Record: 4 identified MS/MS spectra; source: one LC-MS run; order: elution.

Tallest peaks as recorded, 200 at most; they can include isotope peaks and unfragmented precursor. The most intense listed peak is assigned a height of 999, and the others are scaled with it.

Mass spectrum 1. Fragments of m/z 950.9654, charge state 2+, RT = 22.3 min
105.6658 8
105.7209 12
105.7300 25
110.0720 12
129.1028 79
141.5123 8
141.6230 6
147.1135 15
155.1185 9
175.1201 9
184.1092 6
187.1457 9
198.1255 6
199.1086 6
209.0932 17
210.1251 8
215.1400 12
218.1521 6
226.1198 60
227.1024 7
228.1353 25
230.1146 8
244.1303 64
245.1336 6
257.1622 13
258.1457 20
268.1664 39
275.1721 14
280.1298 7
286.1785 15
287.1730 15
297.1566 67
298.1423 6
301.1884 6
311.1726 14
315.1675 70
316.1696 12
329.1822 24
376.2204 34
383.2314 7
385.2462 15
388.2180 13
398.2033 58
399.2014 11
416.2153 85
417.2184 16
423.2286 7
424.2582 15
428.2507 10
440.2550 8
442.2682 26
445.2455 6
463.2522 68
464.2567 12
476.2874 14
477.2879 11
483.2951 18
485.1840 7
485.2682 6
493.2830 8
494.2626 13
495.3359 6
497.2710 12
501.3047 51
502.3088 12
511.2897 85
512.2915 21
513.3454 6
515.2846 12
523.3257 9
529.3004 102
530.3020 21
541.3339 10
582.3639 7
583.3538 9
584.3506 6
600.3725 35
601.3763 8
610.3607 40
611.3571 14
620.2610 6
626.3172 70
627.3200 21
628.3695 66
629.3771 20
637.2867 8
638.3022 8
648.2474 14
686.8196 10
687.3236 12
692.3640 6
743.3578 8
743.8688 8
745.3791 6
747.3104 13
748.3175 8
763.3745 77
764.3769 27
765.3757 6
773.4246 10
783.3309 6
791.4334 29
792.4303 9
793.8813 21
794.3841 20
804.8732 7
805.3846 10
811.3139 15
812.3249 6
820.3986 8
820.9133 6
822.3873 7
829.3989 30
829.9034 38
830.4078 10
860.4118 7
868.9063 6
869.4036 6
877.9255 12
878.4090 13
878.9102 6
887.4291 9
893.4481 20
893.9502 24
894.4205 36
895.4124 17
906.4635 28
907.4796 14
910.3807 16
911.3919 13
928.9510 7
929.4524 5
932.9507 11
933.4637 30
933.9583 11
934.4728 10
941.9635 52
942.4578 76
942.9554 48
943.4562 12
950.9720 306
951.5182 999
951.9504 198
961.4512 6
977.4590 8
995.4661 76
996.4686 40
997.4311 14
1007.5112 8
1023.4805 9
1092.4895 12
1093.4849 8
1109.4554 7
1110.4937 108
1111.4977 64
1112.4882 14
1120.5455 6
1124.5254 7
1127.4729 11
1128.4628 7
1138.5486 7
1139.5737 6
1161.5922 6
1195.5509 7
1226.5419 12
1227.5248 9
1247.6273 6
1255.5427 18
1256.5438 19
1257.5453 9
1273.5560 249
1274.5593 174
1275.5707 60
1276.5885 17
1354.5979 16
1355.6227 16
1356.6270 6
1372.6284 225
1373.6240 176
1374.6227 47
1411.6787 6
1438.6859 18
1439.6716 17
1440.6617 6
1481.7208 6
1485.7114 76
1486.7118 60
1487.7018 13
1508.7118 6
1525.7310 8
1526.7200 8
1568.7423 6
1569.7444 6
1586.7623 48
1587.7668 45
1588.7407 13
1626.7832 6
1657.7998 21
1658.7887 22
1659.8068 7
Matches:
* DKATIVYDTMHYSTQK | confident
Peak assignments:
110.07 → imm(H)
129.10 → y1-H2O
147.11 → y1
187.15 → int TI-CO
215.14 → int TI
226.12 → b2-H2O
227.10 → b2-NH3
230.11 → int TQ
244.13 → b2
245.13 → b2 iso1
257.16 → y2-H2O
258.15 → y2-NH3
268.17 → int ATI-H2O
275.17 → y2
286.18 → int ATI
287.17 → a3
297.16 → b3-H2O
298.14 → b3-NH3
301.19 → int KAT
315.17 → b3
316.17 → b3 iso1
376.22 → y3
385.25 → int ATIV
388.22 → a4
398.20 → b4-H2O
416.22 → b4
417.22 → b4 iso1
445.25 → y4-H2O
463.25 → y4
464.26 → y4 iso1
485.18 → int DTMH
501.30 → a5
502.31 → a5 iso1
511.29 → b5-H2O
512.29 → b5-H2O iso1
529.30 → b5
530.30 → b5 iso1
600.37 → a6
601.38 → a6 iso1
610.36 → b6-H2O
626.32 → y5
627.32 → y5 iso1
628.37 → b6
629.38 → b6 iso1
637.29 → y10^2+
638.30 → b11^2+
686.82 → y11^2+
687.32 → y11^2+ iso1
743.36 → y12^2+
763.37 → y6
764.38 → y6 iso1
765.38 → y6 iso2
773.42 → b7-H2O
791.43 → b7
792.43 → b7 iso1
793.88 → y13^2+
794.38 → y13^2+ iso1
804.87 → b14-H2O^2+
820.40 → y14-H2O^2+
829.40 → y14^2+
829.90 → y14^2+ iso1
830.41 → y14^2+ iso2
868.91 → b15-H2O^2+
869.40 → b15-H2O^2+ iso1
893.45 → y15^2+
893.95 → y15^2+ iso1
894.42 → y7
906.46 → b8
941.96 → precursor-H2O^2+
942.46 → precursor-NH3^2+
942.96 → precursor-NH3^2+ iso1
943.46 → precursor-NH3^2+ iso2
977.46 → y8-H2O
995.47 → y8
996.47 → y8 iso1
1007.51 → b9
1092.49 → y9-H2O
1093.48 → y9-H2O iso1
1110.49 → y9
1111.50 → y9 iso1
1120.55 → b10-H2O
1138.55 → b10
1255.54 → y10-H2O
1256.54 → y10-H2O iso1
1257.55 → y10-H2O iso2
1273.56 → y10
1274.56 → y10 iso1
1275.57 → y10 iso2
1372.63 → y11
1373.62 → y11 iso1
1374.62 → y11 iso2
1438.69 → b12
1485.71 → y12
1486.71 → y12 iso1
1568.74 → y13-H2O
1569.74 → y13-H2O iso1
1586.76 → y13
1587.77 → y13 iso1
1657.80 → y14

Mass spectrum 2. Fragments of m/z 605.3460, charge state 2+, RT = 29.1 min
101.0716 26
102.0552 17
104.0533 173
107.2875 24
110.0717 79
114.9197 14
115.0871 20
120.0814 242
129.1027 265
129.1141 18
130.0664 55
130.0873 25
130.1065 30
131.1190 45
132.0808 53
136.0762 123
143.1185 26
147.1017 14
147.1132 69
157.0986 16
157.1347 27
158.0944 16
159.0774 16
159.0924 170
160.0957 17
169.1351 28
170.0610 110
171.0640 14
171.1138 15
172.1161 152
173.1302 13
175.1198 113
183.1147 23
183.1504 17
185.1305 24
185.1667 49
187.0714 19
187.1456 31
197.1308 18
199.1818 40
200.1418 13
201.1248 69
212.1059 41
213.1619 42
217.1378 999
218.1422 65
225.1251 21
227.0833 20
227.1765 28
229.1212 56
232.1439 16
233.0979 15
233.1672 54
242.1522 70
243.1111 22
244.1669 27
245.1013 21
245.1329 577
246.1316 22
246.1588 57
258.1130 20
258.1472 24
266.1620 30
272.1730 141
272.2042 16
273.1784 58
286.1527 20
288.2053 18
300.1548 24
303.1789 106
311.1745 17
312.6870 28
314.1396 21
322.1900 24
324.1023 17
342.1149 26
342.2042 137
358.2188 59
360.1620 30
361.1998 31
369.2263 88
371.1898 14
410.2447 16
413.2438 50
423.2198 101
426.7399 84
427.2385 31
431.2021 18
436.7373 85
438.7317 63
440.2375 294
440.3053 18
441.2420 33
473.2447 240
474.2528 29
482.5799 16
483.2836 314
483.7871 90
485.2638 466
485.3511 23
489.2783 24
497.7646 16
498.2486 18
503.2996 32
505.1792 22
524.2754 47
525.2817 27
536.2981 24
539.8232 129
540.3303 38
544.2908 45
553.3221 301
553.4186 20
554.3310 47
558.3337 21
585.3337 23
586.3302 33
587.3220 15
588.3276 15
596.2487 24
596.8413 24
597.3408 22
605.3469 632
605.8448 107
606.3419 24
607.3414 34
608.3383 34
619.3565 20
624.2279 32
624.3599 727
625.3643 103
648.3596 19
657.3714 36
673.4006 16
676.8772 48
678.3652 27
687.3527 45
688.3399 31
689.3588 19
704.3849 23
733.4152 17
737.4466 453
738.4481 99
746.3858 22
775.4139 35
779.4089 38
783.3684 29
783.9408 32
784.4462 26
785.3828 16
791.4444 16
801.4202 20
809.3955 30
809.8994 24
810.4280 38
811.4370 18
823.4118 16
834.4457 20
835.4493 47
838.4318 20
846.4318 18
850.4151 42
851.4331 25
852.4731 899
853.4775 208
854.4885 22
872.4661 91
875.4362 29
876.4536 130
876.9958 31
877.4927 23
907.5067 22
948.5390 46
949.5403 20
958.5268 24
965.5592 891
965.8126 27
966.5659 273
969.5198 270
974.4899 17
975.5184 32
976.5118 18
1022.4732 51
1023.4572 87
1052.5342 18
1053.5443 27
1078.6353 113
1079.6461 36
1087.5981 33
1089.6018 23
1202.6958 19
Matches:
* MLLDIALHQR | confident
Peak assignments:
101.07 → imm(Q)
104.05 → imm(M)
110.07 → imm(H)
129.11 → imm(R)
157.13 → int IA-CO
158.09 → y1-NH3
175.12 → y1
185.13 → int IA
199.18 → int LL-CO
201.12 → int LD-CO
217.14 → a2
218.14 → a2 iso1
227.18 → int LL
229.12 → int LD
245.13 → b2
286.15 → y2-NH3
300.15 → int DIA
303.18 → y2
312.69 → y5^2+
322.19 → int ALH
342.20 → int LLD
358.22 → b3
369.23 → y6^2+
413.24 → int LDIA
426.74 → y7^2+
427.24 → y7^2+ iso1
440.24 → y3
441.24 → y3 iso1
473.24 → b4
474.25 → b4 iso1
483.28 → y8^2+
483.79 → y8^2+ iso1
536.30 → y4-NH3
539.82 → y9^2+
553.32 → y4
558.33 → a5
586.33 → b5
605.35 → precursor^2+
605.84 → precursor^2+ iso1
606.34 → precursor^2+ iso2
607.34 → y5-NH3
624.36 → y5
625.36 → y5 iso1
657.37 → b6
737.45 → y6
738.45 → y6 iso1
835.45 → y7-NH3
852.47 → y7
853.48 → y7 iso1
854.49 → y7 iso2
907.51 → b8
948.54 → y8-NH3
949.54 → y8-NH3 iso1
965.56 → y8
966.57 → y8 iso1
1078.64 → y9
1079.65 → y9 iso1

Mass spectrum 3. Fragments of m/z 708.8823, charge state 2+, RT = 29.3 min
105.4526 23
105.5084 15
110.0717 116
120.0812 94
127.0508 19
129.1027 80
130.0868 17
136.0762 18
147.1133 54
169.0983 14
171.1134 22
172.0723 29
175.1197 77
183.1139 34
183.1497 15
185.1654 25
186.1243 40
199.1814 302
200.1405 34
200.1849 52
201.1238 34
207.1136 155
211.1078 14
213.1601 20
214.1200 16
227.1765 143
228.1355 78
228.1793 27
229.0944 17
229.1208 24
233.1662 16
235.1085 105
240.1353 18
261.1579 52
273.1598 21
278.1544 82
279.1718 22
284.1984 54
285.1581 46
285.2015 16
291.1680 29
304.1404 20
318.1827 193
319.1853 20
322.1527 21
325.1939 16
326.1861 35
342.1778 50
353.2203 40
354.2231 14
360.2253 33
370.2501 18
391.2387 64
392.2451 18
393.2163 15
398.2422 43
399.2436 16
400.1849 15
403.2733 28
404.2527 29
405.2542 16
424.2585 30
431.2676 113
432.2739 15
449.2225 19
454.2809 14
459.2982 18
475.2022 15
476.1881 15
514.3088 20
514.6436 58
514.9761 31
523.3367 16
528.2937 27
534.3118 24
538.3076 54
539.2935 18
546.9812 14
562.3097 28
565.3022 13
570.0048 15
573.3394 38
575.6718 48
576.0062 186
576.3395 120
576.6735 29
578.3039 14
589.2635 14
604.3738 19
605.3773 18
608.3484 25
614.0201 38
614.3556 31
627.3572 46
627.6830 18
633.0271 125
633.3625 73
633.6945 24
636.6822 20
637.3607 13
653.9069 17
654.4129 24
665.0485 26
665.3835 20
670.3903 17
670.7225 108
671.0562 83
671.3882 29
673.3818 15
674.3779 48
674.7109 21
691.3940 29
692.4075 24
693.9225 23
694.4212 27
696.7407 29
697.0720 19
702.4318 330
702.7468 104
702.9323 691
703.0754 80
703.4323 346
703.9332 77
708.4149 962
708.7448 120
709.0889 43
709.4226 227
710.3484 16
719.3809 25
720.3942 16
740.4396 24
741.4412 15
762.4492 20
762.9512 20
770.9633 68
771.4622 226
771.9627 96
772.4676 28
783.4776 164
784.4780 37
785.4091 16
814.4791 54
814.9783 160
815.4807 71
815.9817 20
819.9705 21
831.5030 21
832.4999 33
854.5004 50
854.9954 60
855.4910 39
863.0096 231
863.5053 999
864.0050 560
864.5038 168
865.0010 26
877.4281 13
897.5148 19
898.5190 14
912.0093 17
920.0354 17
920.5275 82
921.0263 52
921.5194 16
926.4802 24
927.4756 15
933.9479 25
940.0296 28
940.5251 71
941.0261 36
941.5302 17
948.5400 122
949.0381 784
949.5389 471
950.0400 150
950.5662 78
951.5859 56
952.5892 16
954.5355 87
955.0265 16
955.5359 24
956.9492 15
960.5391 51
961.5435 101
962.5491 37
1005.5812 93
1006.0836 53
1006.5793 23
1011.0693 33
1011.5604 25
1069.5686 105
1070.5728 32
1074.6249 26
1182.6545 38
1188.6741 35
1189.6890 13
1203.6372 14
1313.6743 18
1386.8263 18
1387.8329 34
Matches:
* SFIDGNPINVVNK | fairly confident
Peak assignments:
120.08 → imm(F)
129.10 → y1-H2O
130.09 → y1-NH3
147.11 → y1
207.11 → a2
235.11 → b2
261.16 → y2
360.23 → y3
459.30 → y4
573.34 → y5
783.48 → y7
784.48 → y7 iso1
897.51 → y8
898.52 → y8 iso1
954.54 → y9
955.54 → y9 iso1
1069.57 → y10
1070.57 → y10 iso1
1182.65 → y11
Likely interfering peptide: LNNIENLTVLGSK/2 at m/z 707.90, with b2 228.14, y3 291.17, b3 342.18, y4 404.25, y6 604.37, y8 831.50, y9 960.54

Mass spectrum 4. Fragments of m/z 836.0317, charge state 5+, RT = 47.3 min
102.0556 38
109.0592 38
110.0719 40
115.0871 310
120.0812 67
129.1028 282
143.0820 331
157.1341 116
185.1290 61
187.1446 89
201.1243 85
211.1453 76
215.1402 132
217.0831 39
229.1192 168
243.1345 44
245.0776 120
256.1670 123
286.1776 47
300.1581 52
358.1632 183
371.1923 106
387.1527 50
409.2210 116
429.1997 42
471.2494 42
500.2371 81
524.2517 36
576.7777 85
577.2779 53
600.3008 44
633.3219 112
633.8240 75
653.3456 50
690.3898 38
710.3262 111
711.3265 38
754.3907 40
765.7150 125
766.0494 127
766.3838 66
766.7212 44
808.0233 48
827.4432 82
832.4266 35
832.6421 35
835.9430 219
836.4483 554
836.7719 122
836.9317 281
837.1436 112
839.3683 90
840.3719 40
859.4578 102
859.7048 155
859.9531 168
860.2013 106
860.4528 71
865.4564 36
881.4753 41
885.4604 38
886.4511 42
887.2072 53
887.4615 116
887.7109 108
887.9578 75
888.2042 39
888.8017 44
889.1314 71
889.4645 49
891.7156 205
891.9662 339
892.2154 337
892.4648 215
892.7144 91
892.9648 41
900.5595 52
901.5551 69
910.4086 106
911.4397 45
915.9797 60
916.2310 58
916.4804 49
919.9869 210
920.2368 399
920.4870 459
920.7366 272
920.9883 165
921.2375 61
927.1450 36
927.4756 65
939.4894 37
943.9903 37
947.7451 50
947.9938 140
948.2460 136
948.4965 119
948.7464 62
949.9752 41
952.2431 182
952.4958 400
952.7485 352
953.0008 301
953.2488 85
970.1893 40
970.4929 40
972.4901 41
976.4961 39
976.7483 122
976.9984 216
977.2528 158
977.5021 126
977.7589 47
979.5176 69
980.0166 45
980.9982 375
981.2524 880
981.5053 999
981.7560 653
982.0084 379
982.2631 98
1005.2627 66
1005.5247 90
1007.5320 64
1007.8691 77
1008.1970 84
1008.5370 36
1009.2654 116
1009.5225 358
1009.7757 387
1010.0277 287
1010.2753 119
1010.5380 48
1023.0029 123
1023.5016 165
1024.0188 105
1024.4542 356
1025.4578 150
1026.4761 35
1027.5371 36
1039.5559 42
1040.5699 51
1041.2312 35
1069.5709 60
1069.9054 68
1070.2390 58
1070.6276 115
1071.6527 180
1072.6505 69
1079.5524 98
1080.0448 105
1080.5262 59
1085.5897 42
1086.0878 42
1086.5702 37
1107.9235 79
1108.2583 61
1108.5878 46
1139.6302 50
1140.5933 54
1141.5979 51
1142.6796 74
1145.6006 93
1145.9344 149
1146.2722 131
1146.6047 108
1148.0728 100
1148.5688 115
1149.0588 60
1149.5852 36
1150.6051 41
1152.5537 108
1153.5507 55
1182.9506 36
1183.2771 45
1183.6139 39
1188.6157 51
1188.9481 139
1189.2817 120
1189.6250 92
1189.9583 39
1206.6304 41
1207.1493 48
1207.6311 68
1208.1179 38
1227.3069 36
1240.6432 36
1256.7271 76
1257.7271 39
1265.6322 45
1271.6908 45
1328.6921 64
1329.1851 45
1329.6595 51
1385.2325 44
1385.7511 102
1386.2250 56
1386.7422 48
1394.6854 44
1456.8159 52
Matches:
* AALDELENNSVLKDALGKHIFENFIEIKNAEWDSFR | confident
Peak assignments:
102.06 → imm(E)
110.07 → imm(H)
115.09 → a2
120.08 → imm(F)
143.08 → b2
256.17 → b3
300.16 → int ALD
358.16 → int LDE
371.19 → b4
409.22 → y3
429.20 → int ALDE
471.25 → int LDEL
500.24 → b5
524.25 → y4
576.78 → y9^2+
577.28 → y9^2+ iso1
633.32 → y10^2+
633.82 → y10^2+ iso1
710.33 → y5
711.33 → y5 iso1
754.39 → y12^2+
765.72 → y18^3+
766.05 → y18^3+ iso1
766.38 → y18^3+ iso2
766.72 → y18^3+ iso3
832.43 → precursor-H2O^5+
839.37 → y6
840.37 → y6 iso1
888.80 → y22^3+
889.13 → y22^3+ iso1
889.46 → y22^3+ iso2
910.41 → y7
927.15 → y23^3+
927.48 → y23^3+ iso1
1007.53 → y25^3+
1007.87 → y25^3+ iso1
1008.20 → y25^3+ iso2
1008.54 → y25^3+ iso3
1023.00 → y16^2+
1023.50 → y16^2+ iso1
1024.45 → y8
1025.46 → y8 iso1
1040.57 → y26^3+
1069.57 → y27^3+
1069.91 → y27^3+ iso1
1070.24 → y27^3+ iso2
1079.55 → y17^2+
1080.04 → y17^2+ iso1
1145.60 → y29^3+
1145.93 → y29^3+ iso1
1146.27 → y29^3+ iso2
1146.60 → y29^3+ iso3
1148.07 → y18^2+
1148.57 → y18^2+ iso1
1152.55 → y9
1153.55 → y9 iso1
1188.62 → y30^3+
1188.95 → y30^3+ iso1
1189.28 → y30^3+ iso2
1189.63 → y30^3+ iso3
1240.64 → y20^2+
1265.63 → y10
1394.69 → y11

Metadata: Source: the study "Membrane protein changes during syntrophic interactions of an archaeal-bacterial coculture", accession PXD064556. Species listed for the study: Nitratidesulfovibrio vulgaris str. Hildenborough and Methanococcus maripaludis S2. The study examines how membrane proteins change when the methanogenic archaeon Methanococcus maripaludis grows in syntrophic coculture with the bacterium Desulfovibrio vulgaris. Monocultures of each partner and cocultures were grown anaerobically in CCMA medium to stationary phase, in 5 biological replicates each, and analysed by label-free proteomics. The digestion used trypsin. The instrument in this experiment was Orbitrap Exploris 480; ions were fragmented by HCD.